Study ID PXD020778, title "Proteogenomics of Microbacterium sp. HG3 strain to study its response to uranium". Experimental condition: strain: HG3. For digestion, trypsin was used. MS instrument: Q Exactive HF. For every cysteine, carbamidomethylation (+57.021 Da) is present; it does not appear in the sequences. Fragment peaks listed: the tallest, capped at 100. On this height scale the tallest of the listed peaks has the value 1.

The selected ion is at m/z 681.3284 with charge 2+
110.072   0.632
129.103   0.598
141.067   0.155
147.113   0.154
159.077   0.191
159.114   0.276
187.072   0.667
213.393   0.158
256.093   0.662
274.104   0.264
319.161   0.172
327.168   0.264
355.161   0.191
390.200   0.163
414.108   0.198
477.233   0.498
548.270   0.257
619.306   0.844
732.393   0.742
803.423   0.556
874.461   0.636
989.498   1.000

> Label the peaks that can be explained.
129.103: y1-H2O, 147.113: y1, 159.077: a2, 187.072: b2, 256.093: b3-H2O, 274.104: b3, 319.161: y3, 355.161: b4-H2O, 390.200: y4, 477.233: y5, 548.270: y6, 619.306: y7, 732.393: y8, 803.423: y9, 874.461: y10, 989.498: y11

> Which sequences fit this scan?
{"ADSVDAALAASAGDK": "firm, 99%"}